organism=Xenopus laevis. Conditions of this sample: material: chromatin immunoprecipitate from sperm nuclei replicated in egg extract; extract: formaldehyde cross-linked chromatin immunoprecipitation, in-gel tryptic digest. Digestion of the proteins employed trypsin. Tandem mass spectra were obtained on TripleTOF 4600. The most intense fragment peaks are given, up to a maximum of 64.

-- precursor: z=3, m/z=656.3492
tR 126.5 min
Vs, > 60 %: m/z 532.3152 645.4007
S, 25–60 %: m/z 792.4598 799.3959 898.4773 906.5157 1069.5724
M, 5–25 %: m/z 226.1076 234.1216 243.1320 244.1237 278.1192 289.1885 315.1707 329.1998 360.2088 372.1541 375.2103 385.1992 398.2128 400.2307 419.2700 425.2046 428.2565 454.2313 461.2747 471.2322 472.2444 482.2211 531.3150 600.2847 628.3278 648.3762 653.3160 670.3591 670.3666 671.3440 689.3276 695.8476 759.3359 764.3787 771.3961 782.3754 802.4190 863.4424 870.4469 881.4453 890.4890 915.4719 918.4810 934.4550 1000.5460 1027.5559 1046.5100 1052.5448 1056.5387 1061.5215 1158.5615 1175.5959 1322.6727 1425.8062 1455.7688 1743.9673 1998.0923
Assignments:
mz,ion
289.1885,y3+ +AAK
461.2747,y5+ +TA
532.3152,y6+ +A
645.4007,y7+ +L
792.4598,y8+ +F
906.5157,y9+ +N
1069.5724,y10+ +Y
315.1707,b3+ +AKD
428.2565,b4+ +I
670.3591,b6+ +NQ
799.3959,b7+ +E
898.4773,b8+ +V
1061.5215,b9+ +Y
1175.5959,b10+ +N
1322.6727,b11+ +F
1052.5448,y10-NH3+
653.3160,b6-NH3+
782.3754,b7-NH3+
881.4453,b8-NH3+
1158.5615,b10-NH3+
372.1541,internal-NQE
Proposed sequence: AKDINQEVYNFLATAAAK
ID confidence: almost certain, 99%
Precursor mass error: +5.0 ppm | Cleavages seen: 11 of 17 | Observed mass: 1966.026 Da | Order taken from the database: A1-D3, N5-Q6, T14-A15, A16-K18